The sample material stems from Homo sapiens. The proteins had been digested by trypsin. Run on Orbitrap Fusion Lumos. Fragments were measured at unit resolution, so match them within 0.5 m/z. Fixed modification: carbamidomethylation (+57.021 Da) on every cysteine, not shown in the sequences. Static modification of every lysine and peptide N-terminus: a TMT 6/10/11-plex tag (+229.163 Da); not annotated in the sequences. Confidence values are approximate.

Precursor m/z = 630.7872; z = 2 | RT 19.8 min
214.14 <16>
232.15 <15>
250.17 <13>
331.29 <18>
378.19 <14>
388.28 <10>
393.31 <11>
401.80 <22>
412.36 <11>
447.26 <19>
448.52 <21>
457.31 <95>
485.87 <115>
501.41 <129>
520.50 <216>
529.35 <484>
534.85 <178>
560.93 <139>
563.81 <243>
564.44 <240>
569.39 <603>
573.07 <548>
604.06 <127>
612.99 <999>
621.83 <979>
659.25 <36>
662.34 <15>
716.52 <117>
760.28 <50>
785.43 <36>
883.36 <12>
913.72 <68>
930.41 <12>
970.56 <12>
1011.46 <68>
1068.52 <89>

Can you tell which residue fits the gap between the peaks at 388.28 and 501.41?
The two peaks differ by 113.13; this matches leucine or isoleucine (L/I), residue mass 113.08.

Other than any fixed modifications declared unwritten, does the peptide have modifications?
Yes. Mods: phosphorylation on S6.

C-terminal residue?
S, that is, serine.

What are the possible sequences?
TGLTNS(+79.97)QGSS (95%); else TGLT(+79.97)NSQGSS (5%)
The doubt is over which residue is modified.

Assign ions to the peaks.
- y3, 250.17
- b1, 331.29
- y4, 378.19
- b2, 388.28
- y5-H3PO4, 447.26
- b3, 501.41
- b9-H3PO4++, 529.35
- parent-H2O++, 621.83
- y6, 659.25
- y7-H3PO4, 662.34
- b5, 716.52
- y7, 760.28
- b6-H3PO4, 785.43
- b7-H3PO4, 913.72
- b8-H3PO4, 970.56
- b7, 1011.46
- b8, 1068.52

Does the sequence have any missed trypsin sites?
Count: 0.

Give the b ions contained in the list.
b1, b2, b3, b5, b7 and b8.

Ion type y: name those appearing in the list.
y3, y4, y6 and y7.